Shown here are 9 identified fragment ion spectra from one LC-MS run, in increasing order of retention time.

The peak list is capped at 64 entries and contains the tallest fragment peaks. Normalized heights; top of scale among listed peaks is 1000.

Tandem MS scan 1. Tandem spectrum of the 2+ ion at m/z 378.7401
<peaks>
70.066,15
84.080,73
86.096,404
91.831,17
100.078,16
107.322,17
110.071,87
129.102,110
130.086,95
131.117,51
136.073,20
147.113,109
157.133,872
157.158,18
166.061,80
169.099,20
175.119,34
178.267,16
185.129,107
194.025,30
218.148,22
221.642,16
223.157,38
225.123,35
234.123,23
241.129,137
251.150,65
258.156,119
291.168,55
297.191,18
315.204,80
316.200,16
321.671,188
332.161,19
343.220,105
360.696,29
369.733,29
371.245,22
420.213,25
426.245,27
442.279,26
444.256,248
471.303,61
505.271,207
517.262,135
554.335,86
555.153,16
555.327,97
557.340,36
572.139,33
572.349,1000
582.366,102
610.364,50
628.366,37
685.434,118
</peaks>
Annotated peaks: 147.113 is y1 +K, 218.148 is y2 +A, 315.204 is y3 +P, 471.303 is y4 +R, 572.349 is y5 +T, 685.434 is y6 +I, 343.220 is y6(2+), 185.129 is b2 +AI, 442.279 is b4 +TR, 221.642 is b4(2+), 610.364 is b6 +PA, 129.102 is y1-H2O, 130.086 is y1-NH3, 297.191 is y3-H2O, 554.335 is y5-H2O, 555.327 is y5-NH3, 157.133 is a2, 369.733 is prec-H2O(2+), 169.099 is internal PA, 258.156 is internal TR, 426.245 is internal TRPA, 70.066 is P immonium, 84.080 is K-NH3 immonium, 86.096 is L/I immonium
Candidates, best first: {"AITRPAK": "secure, 99%"}
Modifications: none
Calculated mass: 755.4654 Da
Precursor error: +0.4 ppm
Cleavages seen: 6 of 6
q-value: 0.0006
Order taken from the database: none

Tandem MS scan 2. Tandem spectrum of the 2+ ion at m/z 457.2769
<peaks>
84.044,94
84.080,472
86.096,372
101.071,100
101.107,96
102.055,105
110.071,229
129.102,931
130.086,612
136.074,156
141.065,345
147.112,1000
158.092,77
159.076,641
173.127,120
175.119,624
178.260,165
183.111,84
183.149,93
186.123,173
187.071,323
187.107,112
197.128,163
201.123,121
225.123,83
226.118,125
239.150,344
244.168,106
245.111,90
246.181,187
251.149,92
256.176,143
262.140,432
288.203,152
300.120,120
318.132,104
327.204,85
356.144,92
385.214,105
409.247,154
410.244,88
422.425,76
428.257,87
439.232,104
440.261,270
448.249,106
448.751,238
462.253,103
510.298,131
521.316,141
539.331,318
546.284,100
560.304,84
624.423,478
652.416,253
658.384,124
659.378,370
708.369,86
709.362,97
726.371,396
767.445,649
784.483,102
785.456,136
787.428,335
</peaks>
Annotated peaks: 147.112 is y1 +K, 262.140 is y2 +D, 462.253 is y4 +SI, 658.384 is y6 +PV, 256.176 is b2 +VR, 539.331 is b5 +PVS, 652.416 is b6 +I, 767.445 is b7 +D, 129.102 is y1-H2O, 130.086 is y1-NH3, 245.111 is y2-NH3, 239.150 is b2-NH3, 521.316 is b5-H2O, 624.423 is a6, 440.261 is internal RPVS, 84.080 is K-NH3 immonium, 86.096 is L/I immonium, 101.107 is K immonium
Candidates, best first: {"VRPVSIDK": "probable, 95%"}
Modifications: none
Calculated mass: 912.5393 Da
Precursor error: -0.0 ppm
Cleavages seen: 5 of 7
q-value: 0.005
Order taken from the database: V1-R2, P3-V4

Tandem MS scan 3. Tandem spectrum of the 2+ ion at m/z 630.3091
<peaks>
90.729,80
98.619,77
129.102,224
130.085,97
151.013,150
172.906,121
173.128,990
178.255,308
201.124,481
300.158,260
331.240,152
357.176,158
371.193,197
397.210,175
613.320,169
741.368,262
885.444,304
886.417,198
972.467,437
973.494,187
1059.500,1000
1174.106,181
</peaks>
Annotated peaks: 397.210 is y3 +YSK, 371.193 is y7(2+), 972.467 is y10 +SGS, 1059.500 is y11 +S, 201.124 is b2 +SL, 129.102 is y1-H2O, 130.085 is y1-NH3, 357.176 is b4-H2O, 173.128 is a2
Candidates, best first: {"SLSSGSGSSIYSK": "probable, 90%"}
Modifications: none
Calculated mass: 1258.6041 Da
Precursor error: -0.4 ppm
Cleavages seen: 4 of 12
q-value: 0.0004
Order taken from the database: S1-L2, S4-S6, G7-I10, Y11-K13

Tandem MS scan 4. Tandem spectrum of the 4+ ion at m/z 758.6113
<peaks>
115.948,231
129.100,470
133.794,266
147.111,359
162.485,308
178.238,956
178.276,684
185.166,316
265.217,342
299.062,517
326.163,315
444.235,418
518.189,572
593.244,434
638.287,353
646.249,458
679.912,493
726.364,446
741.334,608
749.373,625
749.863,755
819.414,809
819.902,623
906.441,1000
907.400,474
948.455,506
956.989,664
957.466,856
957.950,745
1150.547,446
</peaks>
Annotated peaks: 147.111 is y1 +K, 326.163 is y5(2+), 726.364 is y12(2+), 819.414 is y14(2+) +SV, 906.441 is y15(2+) +C[+71.0371], 741.334 is b12(2+), 948.455 is y16-NH3(2+)
Candidates, best first: {"EKWQQGNTFTC[+71.0371]SVLHEGLHNHHTEK": "probable, 90%"}

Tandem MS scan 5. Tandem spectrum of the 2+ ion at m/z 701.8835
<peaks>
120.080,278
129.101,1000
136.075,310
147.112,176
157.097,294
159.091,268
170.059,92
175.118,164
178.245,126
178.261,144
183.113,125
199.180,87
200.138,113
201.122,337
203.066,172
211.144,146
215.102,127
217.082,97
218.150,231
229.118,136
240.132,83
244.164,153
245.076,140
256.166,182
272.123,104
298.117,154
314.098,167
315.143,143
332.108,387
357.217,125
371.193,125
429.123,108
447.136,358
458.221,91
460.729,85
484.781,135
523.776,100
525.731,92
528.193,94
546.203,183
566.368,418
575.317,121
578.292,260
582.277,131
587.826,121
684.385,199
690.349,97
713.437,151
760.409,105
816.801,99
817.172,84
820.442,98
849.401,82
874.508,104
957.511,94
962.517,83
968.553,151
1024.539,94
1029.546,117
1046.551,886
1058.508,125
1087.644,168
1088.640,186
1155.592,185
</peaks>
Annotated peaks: 147.112 is y1 +K, 218.150 is y2 +A, 1046.551 is y9, 523.776 is y9(2+), 587.826 is y10(2+) +K, 229.118 is b2 +DL, 357.217 is b3 +K, 957.511 is b8, 129.101 is y1-H2O, 200.138 is y2-H2O, 201.122 is a2, 120.080 is F immonium
Candidates, best first: {"DLKPENFLIDAK": "secure, 99%"}
Modifications: none
Calculated mass: 1401.7504 Da
Precursor error: +1.5 ppm
Cleavages seen: 5 of 11
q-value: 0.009
Order taken from the database: D1-L2, P4-L8, I9-D10

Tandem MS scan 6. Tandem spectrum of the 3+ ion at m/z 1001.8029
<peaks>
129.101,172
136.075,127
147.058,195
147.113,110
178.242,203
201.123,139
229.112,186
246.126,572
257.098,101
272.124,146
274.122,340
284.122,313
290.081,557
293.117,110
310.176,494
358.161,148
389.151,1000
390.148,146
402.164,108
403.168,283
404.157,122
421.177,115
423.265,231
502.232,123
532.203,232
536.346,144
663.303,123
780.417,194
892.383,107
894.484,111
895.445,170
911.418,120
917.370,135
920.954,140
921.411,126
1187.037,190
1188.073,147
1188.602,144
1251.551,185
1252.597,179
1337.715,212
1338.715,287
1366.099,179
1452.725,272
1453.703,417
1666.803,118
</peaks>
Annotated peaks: 147.113 is y1 +K, 310.176 is y2 +Y, 423.265 is y3 +L, 536.346 is y4 +I, 780.417 is y6 +ED, 1337.715 is y11, 1452.725 is y12 +D, 274.122 is b2 +VC[+71.0371], 389.151 is b3 +D, 502.232 is b4 +I, 129.101 is y1-H2O, 246.126 is a2, 358.161 is internal DIE, 403.168 is internal C[+71.0371]DI, 136.075 is Y immonium, 1338.715 is y11 isotope
Candidates, best first: {"VC[+71.0371]DIEYEQLC[+71.0371]NVDSKDINEDILYK": "probable, 90%"}

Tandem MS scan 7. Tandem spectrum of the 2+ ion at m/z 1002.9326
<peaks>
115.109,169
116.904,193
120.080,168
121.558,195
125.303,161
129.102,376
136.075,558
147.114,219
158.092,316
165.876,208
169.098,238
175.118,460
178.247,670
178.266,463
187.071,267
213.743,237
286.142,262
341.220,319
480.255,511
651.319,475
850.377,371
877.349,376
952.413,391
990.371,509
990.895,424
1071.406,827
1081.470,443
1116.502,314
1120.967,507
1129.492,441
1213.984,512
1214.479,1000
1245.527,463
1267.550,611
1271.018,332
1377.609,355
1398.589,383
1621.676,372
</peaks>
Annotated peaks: 175.118 is y1 +R, 651.319 is y5, 952.413 is y7 +WD, 1081.470 is y8 +E, 1267.550 is y9 +W, 1398.589 is y10 +M, 158.092 is y1-NH3, 120.080 is F immonium, 136.075 is Y immonium
Candidates, best first: {"KDSEFMWEWDQGYQR": "probable, 90%"}
Modifications: none
Calculated mass: 2003.8472 Da
Precursor error: +1.7 ppm
Cleavages seen: 6 of 14
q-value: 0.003
Order taken from the database: K1-F5, W9-D10, Q11-Q14

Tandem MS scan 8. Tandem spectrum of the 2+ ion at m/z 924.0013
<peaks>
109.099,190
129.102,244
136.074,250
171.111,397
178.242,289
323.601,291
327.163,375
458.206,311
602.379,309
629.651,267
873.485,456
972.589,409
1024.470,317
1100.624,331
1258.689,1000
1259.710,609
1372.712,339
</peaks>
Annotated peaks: 602.379 is y6, 873.485 is y9 +AAE, 1100.624 is y11 +QV, 1258.689 is y13 +SA, 171.111 is b2 +AV, 129.102 is y1-H2O, 327.163 is b4-H2O, 458.206 is b5-H2O
Candidates, best first: {"AVSSMISAQVAAEGLIATK": "probable, 90%"}
Modifications: none
Calculated mass: 1845.9870 Da
Precursor error: +0.6 ppm
Cleavages seen: 5 of 18
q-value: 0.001
Order taken from the database: A1-V2, S3-I6, S7-A8, Q9-V10, A11-E13, G14-K19

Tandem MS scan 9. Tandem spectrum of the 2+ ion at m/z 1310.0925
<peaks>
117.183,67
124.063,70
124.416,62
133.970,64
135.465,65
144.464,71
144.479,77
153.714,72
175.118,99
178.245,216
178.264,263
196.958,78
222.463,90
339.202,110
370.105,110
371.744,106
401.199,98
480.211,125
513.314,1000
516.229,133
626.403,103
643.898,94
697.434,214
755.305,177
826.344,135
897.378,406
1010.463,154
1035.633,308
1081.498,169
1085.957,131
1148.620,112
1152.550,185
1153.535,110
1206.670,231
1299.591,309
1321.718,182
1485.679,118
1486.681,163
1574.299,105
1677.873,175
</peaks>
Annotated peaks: 480.211 is y4, 755.305 is y6 +C[+71.0371]T, 826.344 is y7 +A, 897.378 is y8 +A, 1010.463 is y9 +I, 1081.498 is y10 +A, 1485.679 is y13 +WFA, 401.199 is b4, 516.229 is b5 +D, 1486.681 is y13 isotope
Candidates, best first: {"ATLDDIFNDEWFAAIAAC[+71.0371]TMDSK": "probable, 90%"}

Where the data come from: The protease here was trypsin. Which fragmentation method? HCD.